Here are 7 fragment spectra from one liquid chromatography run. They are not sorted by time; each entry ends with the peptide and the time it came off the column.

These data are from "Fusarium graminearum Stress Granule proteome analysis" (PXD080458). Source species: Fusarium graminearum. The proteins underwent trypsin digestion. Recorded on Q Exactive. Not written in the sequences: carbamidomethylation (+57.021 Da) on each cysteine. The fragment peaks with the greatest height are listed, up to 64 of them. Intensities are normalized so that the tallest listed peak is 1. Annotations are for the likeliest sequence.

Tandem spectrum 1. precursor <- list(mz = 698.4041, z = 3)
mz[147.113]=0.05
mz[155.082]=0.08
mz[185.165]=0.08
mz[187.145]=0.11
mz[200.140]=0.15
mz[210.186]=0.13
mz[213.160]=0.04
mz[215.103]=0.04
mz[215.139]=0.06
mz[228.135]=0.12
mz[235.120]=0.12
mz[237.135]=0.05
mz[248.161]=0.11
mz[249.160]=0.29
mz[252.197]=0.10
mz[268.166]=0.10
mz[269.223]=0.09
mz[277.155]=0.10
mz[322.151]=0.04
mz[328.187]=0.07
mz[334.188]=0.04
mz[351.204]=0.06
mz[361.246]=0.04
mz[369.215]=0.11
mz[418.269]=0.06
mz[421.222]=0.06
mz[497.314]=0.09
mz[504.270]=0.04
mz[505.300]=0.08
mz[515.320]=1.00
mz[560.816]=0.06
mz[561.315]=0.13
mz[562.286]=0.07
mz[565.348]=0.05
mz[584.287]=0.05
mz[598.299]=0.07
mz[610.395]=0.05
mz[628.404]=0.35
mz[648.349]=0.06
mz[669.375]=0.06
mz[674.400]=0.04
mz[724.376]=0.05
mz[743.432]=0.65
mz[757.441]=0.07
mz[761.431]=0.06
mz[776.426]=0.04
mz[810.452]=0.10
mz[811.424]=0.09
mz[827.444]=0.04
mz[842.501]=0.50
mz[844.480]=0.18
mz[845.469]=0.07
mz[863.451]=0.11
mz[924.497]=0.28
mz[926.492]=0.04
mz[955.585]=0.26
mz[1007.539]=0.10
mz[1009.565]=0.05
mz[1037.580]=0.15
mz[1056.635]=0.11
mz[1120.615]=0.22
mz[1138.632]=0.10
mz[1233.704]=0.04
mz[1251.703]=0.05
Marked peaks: [(147.11, "y1 +K"), (248.16, "y2 +T"), (361.25, "y3 +L"), (418.27, "y4 +G"), (515.32, "y5 +P"), (628.40, "y6 +L"), (743.43, "y7 +D"), (842.50, "y8 +V"), (955.59, "y9 +L"), (1056.64, "y10 +T"), (277.16, "b2 +IY"), (598.30, "b5 +SPH"), (810.45, "b7 +VL"), (924.50, "b8 +N"), (1037.58, "b9 +L"), (1138.63, "b10 +T"), (1251.70, "b11 +L"), (497.31, "y5-H2O"), (610.40, "y6-H2O"), (1120.62, "b10-H2O"), (560.82, "b10-H2O++"), (1233.70, "b11-H2O"), (249.16, "a2"), (155.08, "PG internal"), (185.17, "VL-CO internal"), (187.15, "LT-CO internal"), (200.14, "LN-CO internal"), (213.16, "VL internal"), (215.10, "VD internal"), (215.14, "LT internal"), (228.14, "LN internal"), (235.12, "PH internal"), (237.14, "HV internal"), (268.17, "LPG internal"), (322.15, "SPH internal"), (328.19, "LVD internal"), (334.19, "PHV internal"), (369.22, "PGLT internal"), (421.22, "SPHV internal"), (561.32, "PHVLN internal"), (674.40, "PHVLNL internal")]
Proposed peptide: IYSPHVLNLTLVDLPGLTK
Confidence in the match: 99%
Retention time: 63.4 min

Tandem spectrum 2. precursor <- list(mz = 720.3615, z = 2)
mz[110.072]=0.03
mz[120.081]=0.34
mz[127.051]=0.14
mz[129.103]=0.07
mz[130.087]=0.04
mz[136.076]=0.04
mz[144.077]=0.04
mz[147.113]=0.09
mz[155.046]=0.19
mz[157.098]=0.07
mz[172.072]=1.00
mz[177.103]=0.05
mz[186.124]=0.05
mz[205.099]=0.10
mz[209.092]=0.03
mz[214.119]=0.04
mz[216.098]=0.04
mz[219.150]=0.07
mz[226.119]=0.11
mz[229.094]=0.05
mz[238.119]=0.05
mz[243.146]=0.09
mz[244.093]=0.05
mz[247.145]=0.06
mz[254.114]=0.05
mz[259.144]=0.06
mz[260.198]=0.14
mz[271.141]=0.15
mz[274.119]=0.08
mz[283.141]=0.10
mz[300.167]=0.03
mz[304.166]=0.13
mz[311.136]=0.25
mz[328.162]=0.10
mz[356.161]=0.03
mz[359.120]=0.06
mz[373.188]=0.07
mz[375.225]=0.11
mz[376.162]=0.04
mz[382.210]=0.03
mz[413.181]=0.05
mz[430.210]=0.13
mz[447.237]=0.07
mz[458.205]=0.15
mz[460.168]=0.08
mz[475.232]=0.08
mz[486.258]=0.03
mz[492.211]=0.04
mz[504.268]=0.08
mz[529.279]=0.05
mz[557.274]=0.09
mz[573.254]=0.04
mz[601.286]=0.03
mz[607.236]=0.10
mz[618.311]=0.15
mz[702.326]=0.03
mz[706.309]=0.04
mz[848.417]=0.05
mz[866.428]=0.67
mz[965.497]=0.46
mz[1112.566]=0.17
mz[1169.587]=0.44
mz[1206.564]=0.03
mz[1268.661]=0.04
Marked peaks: [(147.11, "y1 +K"), (260.20, "y2 +L"), (375.23, "y3 +D"), (504.27, "y4 +E"), (618.31, "y5 +N"), (866.43, "y7 +FT"), (965.50, "y8 +V"), (1112.57, "y9 +F"), (1169.59, "y10 +G"), (1268.66, "y11 +V"), (172.07, "b2 +GN"), (271.14, "b3 +V"), (328.16, "b4 +G"), (475.23, "b5 +F"), (129.10, "y1-H2O"), (130.09, "y1-NH3"), (486.26, "y4-H2O"), (601.29, "y5-NH3"), (702.33, "y6-NH3"), (848.42, "y7-H2O"), (155.05, "b2-NH3"), (254.11, "b3-NH3"), (311.14, "b4-NH3"), (458.21, "b5-NH3"), (557.27, "b6-NH3"), (144.08, "a2"), (243.15, "a3"), (300.17, "a4"), (447.24, "a5"), (157.10, "VG internal"), (177.10, "GF-CO internal"), (186.12, "NV-CO internal"), (205.10, "GF internal"), (214.12, "NV internal"), (216.10, "TN internal"), (219.15, "FV-CO internal"), (244.09, "NE internal"), (247.15, "FV internal"), (304.17, "VGF internal"), (359.12, "NED internal"), (460.17, "TNED internal"), (492.21, "FTNE internal"), (120.08, "imm. F")]
Proposed peptide: GNVGFVFTNEDLK
Confidence in the match: 99%
Retention time: 47.4 min

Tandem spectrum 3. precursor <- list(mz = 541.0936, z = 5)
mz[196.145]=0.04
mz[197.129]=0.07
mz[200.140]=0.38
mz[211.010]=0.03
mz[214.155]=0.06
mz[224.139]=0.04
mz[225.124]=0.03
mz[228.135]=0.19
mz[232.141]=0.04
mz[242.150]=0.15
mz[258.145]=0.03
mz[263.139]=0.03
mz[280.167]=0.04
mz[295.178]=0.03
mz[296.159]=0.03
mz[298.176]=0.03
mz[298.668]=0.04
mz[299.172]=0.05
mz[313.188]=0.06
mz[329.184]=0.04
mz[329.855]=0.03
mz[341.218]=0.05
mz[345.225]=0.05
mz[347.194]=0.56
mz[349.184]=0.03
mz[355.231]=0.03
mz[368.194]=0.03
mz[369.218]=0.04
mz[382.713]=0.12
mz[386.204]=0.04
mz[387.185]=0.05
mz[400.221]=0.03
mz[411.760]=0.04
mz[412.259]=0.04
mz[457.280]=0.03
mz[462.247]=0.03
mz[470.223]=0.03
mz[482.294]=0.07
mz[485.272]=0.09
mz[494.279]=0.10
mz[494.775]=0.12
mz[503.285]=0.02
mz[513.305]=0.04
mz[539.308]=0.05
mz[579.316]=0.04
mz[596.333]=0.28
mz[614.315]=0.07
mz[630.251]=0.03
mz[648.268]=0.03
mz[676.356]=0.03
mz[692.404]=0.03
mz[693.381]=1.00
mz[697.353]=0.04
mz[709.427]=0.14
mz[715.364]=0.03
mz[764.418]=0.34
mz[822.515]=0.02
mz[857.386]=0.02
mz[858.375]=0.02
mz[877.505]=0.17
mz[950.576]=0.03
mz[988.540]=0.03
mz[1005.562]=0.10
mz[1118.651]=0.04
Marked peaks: [(232.14, "y2 +GR"), (345.23, "y3 +L"), (539.31, "y5 +GH"), (596.33, "y6 +G"), (298.67, "y6++"), (693.38, "y7 +P"), (347.19, "y7++"), (764.42, "y8 +A"), (382.71, "y8++"), (877.51, "y9 +L"), (1005.56, "y10 +Q"), (503.29, "y10++"), (1118.65, "y11 +L"), (228.14, "b2 +NI"), (329.18, "b3 +T"), (386.20, "b4 +G"), (485.27, "b5 +V"), (614.32, "b6 +E"), (715.36, "b7 +T"), (676.36, "y7-NH3"), (988.54, "y10-NH3"), (494.78, "y10-NH3++"), (368.19, "b4-H2O"), (697.35, "b7-H2O"), (857.39, "b8-H2O"), (858.38, "b8-NH3"), (200.14, "a2"), (457.28, "a5"), (197.13, "PV internal"), (214.16, "LQ-CO internal"), (242.15, "LQ internal"), (258.15, "TGV internal"), (280.17, "PVT-H2O internal"), (298.18, "PVT internal"), (299.17, "ALN internal"), (313.19, "QLA internal"), (341.22, "LNL internal"), (387.19, "TGVE internal"), (400.22, "TALN internal"), (412.26, "ALNL internal"), (462.25, "PGGHL internal")]
Proposed peptide: NITGVETCPVTALNLLQLAPGGHLGR
Confidence in the match: 99%
Retention time: 64.0 min

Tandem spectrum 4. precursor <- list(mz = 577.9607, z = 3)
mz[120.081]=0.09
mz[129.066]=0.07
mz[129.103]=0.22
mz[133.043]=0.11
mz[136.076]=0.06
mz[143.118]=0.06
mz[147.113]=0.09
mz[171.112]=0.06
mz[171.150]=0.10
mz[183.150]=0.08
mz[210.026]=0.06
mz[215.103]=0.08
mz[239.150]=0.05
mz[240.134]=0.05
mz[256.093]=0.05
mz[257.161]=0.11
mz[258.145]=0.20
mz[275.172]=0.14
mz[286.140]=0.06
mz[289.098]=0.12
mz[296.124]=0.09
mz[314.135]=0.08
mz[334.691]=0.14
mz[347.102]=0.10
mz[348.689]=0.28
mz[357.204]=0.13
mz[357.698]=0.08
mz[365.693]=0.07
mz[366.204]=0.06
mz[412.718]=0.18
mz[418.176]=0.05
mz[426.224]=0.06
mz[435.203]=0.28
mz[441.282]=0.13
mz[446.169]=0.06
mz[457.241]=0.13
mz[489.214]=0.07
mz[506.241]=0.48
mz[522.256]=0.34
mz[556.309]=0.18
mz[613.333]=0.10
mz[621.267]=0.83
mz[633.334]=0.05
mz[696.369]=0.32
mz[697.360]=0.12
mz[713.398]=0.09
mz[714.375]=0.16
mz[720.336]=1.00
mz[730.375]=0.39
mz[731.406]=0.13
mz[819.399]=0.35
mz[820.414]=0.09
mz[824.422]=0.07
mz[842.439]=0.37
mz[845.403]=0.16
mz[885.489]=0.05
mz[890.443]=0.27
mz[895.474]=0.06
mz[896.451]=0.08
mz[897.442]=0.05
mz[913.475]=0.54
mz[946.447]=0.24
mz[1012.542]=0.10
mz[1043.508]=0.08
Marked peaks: [(147.11, "y1 +K"), (275.17, "y2 +Q"), (435.20, "y3 +C"), (506.24, "y4 +A"), (621.27, "y5 +D"), (720.34, "y6 +V"), (819.40, "y7 +V"), (890.44, "y8 +A"), (441.28, "b4"), (556.31, "b5 +D"), (613.33, "b6 +G"), (714.38, "b7 +T"), (842.44, "b8 +Q"), (913.48, "b9 +A"), (457.24, "b9++"), (1012.54, "b10 +V"), (129.10, "y1-H2O"), (257.16, "y2-H2O"), (258.15, "y2-NH3"), (418.18, "y3-NH3"), (489.21, "y4-NH3"), (696.37, "b7-H2O"), (348.69, "b7-H2O++"), (824.42, "b8-H2O"), (412.72, "b8-H2O++"), (896.45, "b9-NH3"), (143.12, "AV-CO internal"), (171.11, "AV internal"), (215.10, "VD internal"), (286.14, "VDA internal"), (289.10, "CQ internal"), (347.10, "DAC internal"), (446.17, "VDAC internal"), (133.04, "imm. C(cam)")]
Proposed peptide: KVNVDGTQAVVDACQK
Confidence in the match: 99%
Likely also present: LPTDPDSGNLK (2+, m/z 578.80): y7 730.38, y8 845.40, y9 946.45, y10 1043.51
Retention time: 24.9 min

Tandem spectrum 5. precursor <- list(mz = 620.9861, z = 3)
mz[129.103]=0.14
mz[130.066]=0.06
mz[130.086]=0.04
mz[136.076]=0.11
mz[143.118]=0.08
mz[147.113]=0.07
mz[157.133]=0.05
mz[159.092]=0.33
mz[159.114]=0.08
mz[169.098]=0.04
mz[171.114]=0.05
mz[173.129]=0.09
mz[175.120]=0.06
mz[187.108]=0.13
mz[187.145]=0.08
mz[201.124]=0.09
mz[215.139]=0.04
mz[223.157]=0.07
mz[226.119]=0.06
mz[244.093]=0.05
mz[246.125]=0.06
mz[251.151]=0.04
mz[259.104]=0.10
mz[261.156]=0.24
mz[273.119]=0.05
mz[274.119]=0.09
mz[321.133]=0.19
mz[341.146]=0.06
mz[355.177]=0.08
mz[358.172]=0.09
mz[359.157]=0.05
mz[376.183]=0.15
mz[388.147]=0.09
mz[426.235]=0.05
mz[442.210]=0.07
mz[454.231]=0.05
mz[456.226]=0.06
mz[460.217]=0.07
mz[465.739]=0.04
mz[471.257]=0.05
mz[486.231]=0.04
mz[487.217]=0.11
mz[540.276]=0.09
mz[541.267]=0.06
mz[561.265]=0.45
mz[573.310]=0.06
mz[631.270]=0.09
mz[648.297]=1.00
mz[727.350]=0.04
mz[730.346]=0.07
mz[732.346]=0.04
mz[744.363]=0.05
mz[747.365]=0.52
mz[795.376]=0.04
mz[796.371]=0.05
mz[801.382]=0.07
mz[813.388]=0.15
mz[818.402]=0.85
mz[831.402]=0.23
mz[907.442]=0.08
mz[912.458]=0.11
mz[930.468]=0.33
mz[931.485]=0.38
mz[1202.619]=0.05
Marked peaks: [(147.11, "y1 +K"), (261.16, "y2 +N"), (376.18, "y3 +D"), (561.27, "y5 +GQ"), (648.30, "y6 +S"), (747.37, "y7 +V"), (818.40, "y8 +A"), (931.49, "y9 +L"), (187.11, "b2 +VS"), (460.22, "b4 +WS"), (573.31, "b5 +L"), (831.40, "b8 +SGN"), (930.47, "b9 +V"), (129.10, "y1-H2O"), (130.09, "y1-NH3"), (358.17, "y3-H2O"), (359.16, "y3-NH3"), (486.23, "y4-H2O"), (487.22, "y4-NH3"), (631.27, "y6-NH3"), (801.38, "y8-NH3"), (169.10, "b2-H2O"), (355.18, "b3-H2O"), (442.21, "b4-H2O"), (813.39, "b8-H2O"), (912.46, "b9-H2O"), (159.11, "a2"), (143.12, "AV-CO internal"), (171.11, "AV internal"), (173.13, "SL-CO internal"), (201.12, "SL internal"), (244.09, "QD internal"), (246.13, "SW-CO internal"), (259.10, "SGN internal"), (273.12, "SGQ internal"), (274.12, "SW internal"), (388.15, "SGQD internal"), (159.09, "imm. W")]
Proposed peptide: VSWSLSGNVLAVSGQDNK
Confidence in the match: 99%
Retention time: 50.9 min

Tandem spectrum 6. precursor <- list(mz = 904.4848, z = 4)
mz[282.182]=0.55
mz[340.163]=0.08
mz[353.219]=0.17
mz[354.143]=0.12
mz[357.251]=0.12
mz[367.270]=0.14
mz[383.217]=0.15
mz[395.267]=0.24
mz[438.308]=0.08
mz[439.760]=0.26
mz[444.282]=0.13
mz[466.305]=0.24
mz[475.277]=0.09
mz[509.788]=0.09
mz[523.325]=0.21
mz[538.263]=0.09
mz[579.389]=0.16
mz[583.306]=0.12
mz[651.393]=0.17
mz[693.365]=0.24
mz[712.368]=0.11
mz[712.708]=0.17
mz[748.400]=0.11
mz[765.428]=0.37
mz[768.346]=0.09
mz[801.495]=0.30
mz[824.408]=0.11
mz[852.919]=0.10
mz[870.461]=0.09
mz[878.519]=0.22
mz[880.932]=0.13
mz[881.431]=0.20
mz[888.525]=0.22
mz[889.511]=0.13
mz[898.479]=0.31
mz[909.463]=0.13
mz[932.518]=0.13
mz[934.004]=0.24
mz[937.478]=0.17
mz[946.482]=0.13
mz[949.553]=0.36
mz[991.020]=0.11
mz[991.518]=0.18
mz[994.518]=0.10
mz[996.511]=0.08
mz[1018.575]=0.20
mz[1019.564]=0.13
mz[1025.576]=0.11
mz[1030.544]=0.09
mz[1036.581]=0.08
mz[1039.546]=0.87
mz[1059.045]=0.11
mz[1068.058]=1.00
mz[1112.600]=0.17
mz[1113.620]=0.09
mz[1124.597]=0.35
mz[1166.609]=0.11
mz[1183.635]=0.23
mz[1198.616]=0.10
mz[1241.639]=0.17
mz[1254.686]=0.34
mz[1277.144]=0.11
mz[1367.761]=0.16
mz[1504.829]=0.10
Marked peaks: [(357.25, "y3 +LPK"), (444.28, "y4 +S"), (801.50, "y7 +PFL"), (888.53, "y8 +S"), (1025.58, "y9 +H"), (1112.60, "y10 +S"), (1183.64, "y11 +A"), (1254.69, "y12 +A"), (1504.83, "y14 +HI"), (898.48, "y17++ +GSF"), (934.00, "y18++ +A"), (991.02, "y19++ +N"), (1039.55, "y20++ +P"), (693.37, "y20+++"), (1068.06, "y21++ +G"), (712.37, "y21+++"), (1241.64, "y24++ +SM(+15.99)L"), (1277.14, "y25++ +A"), (282.18, "b3 +AIP"), (395.27, "b4 +L"), (466.31, "b5 +A"), (579.39, "b6 +I"), (949.55, "b9 +QQN"), (1367.76, "b13"), (1124.60, "b22++"), (1166.61, "y11-NH3"), (1030.54, "y20-H2O++"), (1059.05, "y21-H2O++"), (932.52, "b9-NH3"), (367.27, "a4"), (438.31, "a5"), (340.16, "GPNA internal"), (523.33, "PLAIQ internal"), (712.71, "y21+++ isotope"), (991.52, "y19++ isotope")]
Proposed peptide: AIPLAIQQNLASM(+15.99)LGPNAGSFHIAASHSPFLSLPK
Confidence in the match: 99%
Retention time: 61.6 min

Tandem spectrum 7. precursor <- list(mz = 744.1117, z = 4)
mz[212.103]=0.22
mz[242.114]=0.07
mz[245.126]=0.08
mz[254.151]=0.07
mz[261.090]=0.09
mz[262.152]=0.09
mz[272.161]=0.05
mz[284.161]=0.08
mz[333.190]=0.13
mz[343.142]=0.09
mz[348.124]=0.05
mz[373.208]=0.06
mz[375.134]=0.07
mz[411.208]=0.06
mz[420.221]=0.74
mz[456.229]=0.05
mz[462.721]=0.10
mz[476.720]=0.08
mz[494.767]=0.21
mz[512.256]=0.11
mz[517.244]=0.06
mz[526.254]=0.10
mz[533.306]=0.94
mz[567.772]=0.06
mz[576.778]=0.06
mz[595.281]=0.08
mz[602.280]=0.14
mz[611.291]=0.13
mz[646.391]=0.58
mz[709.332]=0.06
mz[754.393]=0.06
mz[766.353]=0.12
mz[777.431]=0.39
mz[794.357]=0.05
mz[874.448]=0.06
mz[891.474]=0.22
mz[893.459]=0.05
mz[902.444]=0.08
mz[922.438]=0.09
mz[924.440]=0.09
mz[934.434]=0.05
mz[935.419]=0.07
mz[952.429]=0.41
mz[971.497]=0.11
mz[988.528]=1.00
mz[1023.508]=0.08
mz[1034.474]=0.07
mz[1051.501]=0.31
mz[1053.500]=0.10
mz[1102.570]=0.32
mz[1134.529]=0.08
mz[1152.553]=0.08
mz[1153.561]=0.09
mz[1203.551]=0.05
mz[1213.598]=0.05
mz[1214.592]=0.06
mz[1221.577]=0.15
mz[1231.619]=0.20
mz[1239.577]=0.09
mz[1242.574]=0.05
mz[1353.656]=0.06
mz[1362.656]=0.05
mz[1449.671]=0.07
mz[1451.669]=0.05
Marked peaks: [(262.15, "y2 +SR"), (333.19, "y3 +A"), (420.22, "y4 +S"), (533.31, "y5 +L"), (646.39, "y6 +L"), (777.43, "y7 +M"), (891.47, "y8 +N"), (988.53, "y9 +P"), (494.77, "y9++"), (1102.57, "y10 +N"), (1231.62, "y11 +E"), (1362.66, "y12 +M"), (272.16, "b3 +GTL"), (595.28, "b6 +EGH"), (709.33, "b7 +N"), (766.35, "b8 +G"), (952.43, "b9 +W"), (476.72, "b9++"), (1051.50, "b10 +V"), (526.25, "b10++"), (1152.55, "b11 +T"), (576.78, "b11++"), (1239.58, "b12 +S"), (245.13, "y2-NH3"), (874.45, "y8-NH3"), (971.50, "y9-NH3"), (1213.60, "y11-H2O"), (1214.59, "y11-NH3"), (902.44, "y17-H2O++"), (254.15, "b3-H2O"), (1034.47, "b10-NH3"), (517.24, "b10-H2O++"), (1134.53, "b11-H2O"), (567.77, "b11-H2O++"), (1221.58, "b12-H2O"), (611.29, "b12-H2O++"), (924.44, "a9"), (1023.51, "a10"), (212.10, "NP internal"), (261.09, "ME internal"), (343.14, "PNM internal"), (348.12, "SME internal"), (373.21, "TSLA internal"), (375.13, "MEN internal"), (456.23, "PNML internal"), (1153.56, "b11 isotope")]
Proposed peptide: GTLEGHNGWVTSLATSMENPNMLLSASR
Confidence in the match: 99%
Retention time: 60.9 min